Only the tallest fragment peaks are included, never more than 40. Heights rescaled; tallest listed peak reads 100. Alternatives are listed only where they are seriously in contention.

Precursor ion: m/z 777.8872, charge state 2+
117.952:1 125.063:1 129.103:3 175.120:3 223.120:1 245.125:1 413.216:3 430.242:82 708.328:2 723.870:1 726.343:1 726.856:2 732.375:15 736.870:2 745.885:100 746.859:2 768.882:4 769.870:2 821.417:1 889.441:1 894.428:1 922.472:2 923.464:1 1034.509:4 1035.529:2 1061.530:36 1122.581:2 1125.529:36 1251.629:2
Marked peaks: precursor-CH4SO 2+ (745.885); y4 (430.242); b9-CH4SO (1061.530); b9 (1125.529); precursor-H2O 2+ (768.882); y4-NH3 (413.216); y1 (175.120); y11 (1251.629); y8 (922.472); y6 (708.328); y10 (1122.581); y7 (821.417); y2-NH3 (245.125)
Putative IDs: {"M[Oxidation]RESLTIYDPASR": "firm"}
Mods: oxidation on M1
Error: +5.8 ppm
Share of listed intensity explained: 87%
Bonds covered: 7 of 12
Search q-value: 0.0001
Source protein: 2-oxoglutarate ferredoxin oxidoreductase subunit alpha (SAMN02745219_02100, A0A1M6HUB1)
Precursor neutral mass: 1553.760 Da

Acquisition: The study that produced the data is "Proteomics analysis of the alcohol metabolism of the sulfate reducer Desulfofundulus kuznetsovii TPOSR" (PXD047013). Sample species: Desulfofundulus sp. TPOSR. The sample: strain: TPOSR (DSM 110707); genome: GCF_011393055.1; material: cells; treatment: lactate (20 mM) as electron donor; time: mid-exponential phase. Proteins were proteolysed with trypsin. Mass spectrometer: Orbitrap Exploris 480. Fragmentation method: HCD.